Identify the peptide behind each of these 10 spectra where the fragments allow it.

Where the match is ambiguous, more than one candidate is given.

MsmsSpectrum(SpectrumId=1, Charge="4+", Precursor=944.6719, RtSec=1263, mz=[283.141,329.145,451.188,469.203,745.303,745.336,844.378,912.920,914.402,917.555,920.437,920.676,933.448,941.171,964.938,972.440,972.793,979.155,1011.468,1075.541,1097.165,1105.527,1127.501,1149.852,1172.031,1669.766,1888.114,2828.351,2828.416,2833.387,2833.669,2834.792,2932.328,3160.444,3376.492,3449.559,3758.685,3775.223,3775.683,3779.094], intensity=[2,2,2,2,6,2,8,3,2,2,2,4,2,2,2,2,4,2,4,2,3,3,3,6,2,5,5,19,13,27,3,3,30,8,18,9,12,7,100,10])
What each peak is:
* 1105.527 = y(9)
* 1669.766 = y(14)
* 914.402 = y(16)²⁺
* 2932.328 = y(26)
* 3160.444 = y(28)
* 1097.165 = y(29)³⁺
* 3376.492 = y(30)
* 1149.852 = y(31)³⁺
* 329.145 = b(4)
* 745.303 = b(8)
* 844.378 = b(9)
* 469.203 = b(6)-H2O
* 3775.683 = precursor
Possible peptides:
1) AGAEASEEVPQTSLS(ph)SARPGTPSDHQPQEATQFER [20%]
2) AGAEASEEVPQTS(ph)LSSARPGTPSDHQPQEATQFER [20%]
3) AGAEASEEVPQTSLSS(ph)ARPGTPSDHQPQEATQFER [20%]
4) AGAEASEEVPQTSLSSARPGT(ph)PSDHQPQEATQFER [15%]
These differ only in where the modification sits.
Precursor neutral mass: 3774.658 Da

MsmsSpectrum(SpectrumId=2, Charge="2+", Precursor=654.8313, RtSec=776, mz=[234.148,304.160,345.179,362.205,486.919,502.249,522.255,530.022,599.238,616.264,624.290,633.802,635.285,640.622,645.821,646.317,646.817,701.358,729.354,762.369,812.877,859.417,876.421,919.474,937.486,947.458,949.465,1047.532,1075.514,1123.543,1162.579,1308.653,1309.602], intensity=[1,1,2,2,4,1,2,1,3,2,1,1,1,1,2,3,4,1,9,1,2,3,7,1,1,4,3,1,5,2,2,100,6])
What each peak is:
* 234.148 = y(2)
* 362.205 = y(3)
* 616.264 = b(5)
* 729.354 = b(6)
* 876.421 = b(7)
* 947.458 = b(8)
* 1075.514 = b(9)
* 345.179 = y(3)-NH3
* 1162.579 = y(10)-H2O
* 599.238 = b(5)-NH3
* 701.358 = a(6)
* 645.821 = precursor-H2O²⁺
* 646.317 = precursor-NH3²⁺
* 1308.653 = precursor
* 646.817 = precursor-NH3²⁺ iso1
Possible peptides:
1) (cam)-ASRDEIFAQSK [40%]
2) ASRDE(cam)IFAQSK [15%]
3) ASRD(cam)EIFAQSK [10%]
These differ only in where the modification sits.
Precursor neutral mass: 1307.648 Da

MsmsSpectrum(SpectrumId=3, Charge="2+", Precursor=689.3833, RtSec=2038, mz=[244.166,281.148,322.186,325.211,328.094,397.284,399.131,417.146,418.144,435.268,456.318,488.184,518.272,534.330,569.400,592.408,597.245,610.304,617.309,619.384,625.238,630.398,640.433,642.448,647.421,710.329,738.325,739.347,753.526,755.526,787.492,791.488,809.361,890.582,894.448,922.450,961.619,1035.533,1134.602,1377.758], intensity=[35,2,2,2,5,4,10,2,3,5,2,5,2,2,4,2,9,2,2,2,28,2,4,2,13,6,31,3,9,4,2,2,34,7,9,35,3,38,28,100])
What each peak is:
* 244.166 = y(2)
* 456.318 = y(4)
* 569.400 = y(5)
* 640.433 = y(6)
* 753.526 = y(7)
* 890.582 = y(8)
* 961.619 = y(9)
* 417.146 = b(4)
* 488.184 = b(5)
* 625.238 = b(6)
* 738.325 = b(7)
* 809.361 = b(8)
* 922.450 = b(9)
* 1035.533 = b(10)
* 518.272 = b(10)²⁺
* 1134.602 = b(11)
* 328.094 = b(3)-H2O
* 399.131 = b(4)-H2O
* 597.245 = a(6)
* 710.329 = a(7)
* 894.448 = a(9)
* 1377.758 = precursor
* 322.186 = AHL internal
* 397.284 = ALLV internal
Possible peptides:
1) C(pyrocam)TTAAHLALLVPK [70%]
Precursor neutral mass: 1376.752 Da

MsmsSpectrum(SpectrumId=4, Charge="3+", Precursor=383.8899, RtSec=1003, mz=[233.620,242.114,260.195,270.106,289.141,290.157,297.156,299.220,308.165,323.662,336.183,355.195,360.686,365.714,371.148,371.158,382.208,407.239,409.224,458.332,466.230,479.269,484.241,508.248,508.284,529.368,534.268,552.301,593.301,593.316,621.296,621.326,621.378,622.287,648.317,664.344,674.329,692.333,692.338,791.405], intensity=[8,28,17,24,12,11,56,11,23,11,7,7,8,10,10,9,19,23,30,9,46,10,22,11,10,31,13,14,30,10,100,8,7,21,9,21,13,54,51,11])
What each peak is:
* 260.195 = y(2)
* 458.332 = y(4)
* 529.368 = y(5)
* 484.241 = b(5)
* 621.296 = b(6)
* 692.338 = b(7)
* 791.405 = b(8)
* 270.106 = b(3)-H2O
* 466.230 = b(5)-H2O
* 674.329 = b(7)-H2O
* 593.301 = a(6)
* 664.344 = a(7)
* 407.239 = HAVV internal
Possible peptides:
1) GTEIT(-h2o)HAVVIK [45%]
2) GT(-h2o)EITHAVVIK [25%]
3) GTE(-h2o)ITHAVVIK [10%]
These differ only in where the modification sits.
Precursor neutral mass: 1148.648 Da

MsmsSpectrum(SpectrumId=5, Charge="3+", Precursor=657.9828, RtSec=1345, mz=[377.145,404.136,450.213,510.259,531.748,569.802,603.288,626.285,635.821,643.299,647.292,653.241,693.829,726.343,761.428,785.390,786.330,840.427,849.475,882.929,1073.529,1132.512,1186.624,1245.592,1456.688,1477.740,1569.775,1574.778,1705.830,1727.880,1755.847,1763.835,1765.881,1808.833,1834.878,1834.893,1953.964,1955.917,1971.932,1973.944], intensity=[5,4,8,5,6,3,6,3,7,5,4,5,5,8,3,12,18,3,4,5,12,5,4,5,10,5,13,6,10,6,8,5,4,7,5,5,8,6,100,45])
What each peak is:
* 510.259 = y(4)
* 726.343 = y(6)
* 1073.529 = y(9)
* 1186.624 = y(10)
* 1477.740 = y(12)
* 1574.778 = y(13)
* 1705.830 = y(14)
* 1834.878 = y(15)
* 786.330 = b(6)
* 450.213 = b(7)²⁺
* 531.748 = b(8)²⁺
* 1971.932 = precursor
Possible peptides:
1) HEMPPH(cam)IYAITDTAYR [65%]
Precursor neutral mass: 1970.927 Da

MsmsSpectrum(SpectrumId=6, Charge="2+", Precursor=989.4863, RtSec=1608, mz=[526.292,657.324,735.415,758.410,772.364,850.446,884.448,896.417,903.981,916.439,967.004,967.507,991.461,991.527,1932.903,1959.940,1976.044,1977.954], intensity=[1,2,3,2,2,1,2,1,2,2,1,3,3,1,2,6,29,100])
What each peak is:
* 735.415 = y(6)
* 850.446 = y(7)
* 657.324 = b(6)
* 884.448 = b(8)
* 916.439 = b(16)²⁺
* 1977.954 = precursor
Possible peptides:
1) (cam)-AGTQIENIDEDFRDGLK [25%]
2) AGTQIE(cam)NIDEDFRDGLK [10%]
These differ only in where the modification sits.
Precursor neutral mass: 1976.958 Da

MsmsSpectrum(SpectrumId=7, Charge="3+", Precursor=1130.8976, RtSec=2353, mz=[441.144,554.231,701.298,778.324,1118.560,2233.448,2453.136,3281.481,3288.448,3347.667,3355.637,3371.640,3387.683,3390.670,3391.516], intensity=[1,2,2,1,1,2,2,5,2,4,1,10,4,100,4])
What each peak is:
* 778.324 = y(6)
* 3390.670 = precursor
Possible peptides:
1) ELGDVLQRPHDPETIDLTLELLDRDC(cam)N(deam)GR [40%]
Precursor neutral mass: 3389.671 Da

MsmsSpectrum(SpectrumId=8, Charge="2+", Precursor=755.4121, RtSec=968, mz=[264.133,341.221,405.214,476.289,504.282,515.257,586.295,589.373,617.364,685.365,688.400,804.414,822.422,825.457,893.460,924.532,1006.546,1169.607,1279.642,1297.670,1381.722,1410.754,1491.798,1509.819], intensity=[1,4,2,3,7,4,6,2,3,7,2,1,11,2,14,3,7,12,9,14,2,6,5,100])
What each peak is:
* 515.257 = y(4)
* 586.295 = y(5)
* 685.365 = y(6)
* 822.422 = y(7)
* 893.460 = y(8)
* 1006.546 = y(9)
* 1169.607 = y(10)
* 1297.670 = y(11)
* 1410.754 = y(12)
* 341.221 = b(3)
* 504.282 = b(4)
* 617.364 = b(5)
* 688.400 = b(6)
* 825.457 = b(7)
* 924.532 = b(8)
* 804.414 = y(7)-H2O
* 1279.642 = y(11)-H2O
* 476.289 = a(4)
* 589.373 = a(5)
* 1509.819 = precursor
* 405.214 = IQY internal
Possible peptides:
1) VIQYLAHVASSH(cam)K [70%]
Precursor neutral mass: 1508.810 Da

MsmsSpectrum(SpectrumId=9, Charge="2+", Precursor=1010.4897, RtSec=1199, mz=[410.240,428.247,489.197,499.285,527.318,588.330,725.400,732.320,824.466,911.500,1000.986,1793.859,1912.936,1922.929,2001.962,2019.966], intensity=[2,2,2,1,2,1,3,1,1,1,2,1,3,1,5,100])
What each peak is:
* 588.330 = y(5)
* 725.400 = y(6)
* 824.466 = y(7)
* 911.500 = y(8)
* 1793.859 = y(16)
* 1922.929 = y(17)
* 489.197 = b(4)
* 732.320 = b(7)
* 2019.966 = precursor
Possible peptides:
1) PEFDSGVETFSVHTDKPK [90%]
Mods: none; Monoisotopic mass: 2018.9585 Da; Precursor error: +3.1 ppm; Precursor neutral mass: 2018.965 Da

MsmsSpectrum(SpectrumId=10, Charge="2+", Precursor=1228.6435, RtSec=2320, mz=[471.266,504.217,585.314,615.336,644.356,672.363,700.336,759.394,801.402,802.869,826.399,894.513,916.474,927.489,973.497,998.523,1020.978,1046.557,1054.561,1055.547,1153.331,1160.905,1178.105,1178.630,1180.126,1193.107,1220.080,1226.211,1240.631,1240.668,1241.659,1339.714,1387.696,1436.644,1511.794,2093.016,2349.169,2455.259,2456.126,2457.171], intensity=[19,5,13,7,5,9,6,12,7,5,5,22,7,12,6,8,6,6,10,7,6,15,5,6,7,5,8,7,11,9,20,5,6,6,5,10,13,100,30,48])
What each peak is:
* 471.266 = y(4)
* 585.314 = y(5)
* 894.513 = y(8)
* 1054.561 = y(9)
* 1240.631 = y(11)
* 1339.714 = y(12)
* 1511.794 = y(14)
* 615.336 = b(6)
* 672.363 = b(7)
* 759.394 = b(8)
* 1046.557 = b(11)
* 927.489 = b(10)-H2O
Possible peptides:
1) SSILDVGSSVTAVSVC(cam)PVLNPAQR [90%]
Mods: carbamidomethylation on C16; Monoisotopic mass: 2455.2741 Da; Precursor error: -0.7 ppm; Precursor neutral mass: 2455.272 Da

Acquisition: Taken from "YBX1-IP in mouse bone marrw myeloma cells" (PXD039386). Sample organism: Mus musculus. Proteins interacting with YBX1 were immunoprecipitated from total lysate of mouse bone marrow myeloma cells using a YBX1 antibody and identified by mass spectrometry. Sample details: material: bone marrow myeloma cells; treatment: immunoprecipitation with anti-YBX1 antibody; extract: YBX1 immunoprecipitate, in-gel trypsin digest. Enzyme: trypsin. Acquisition: CID on Q Exactive HF.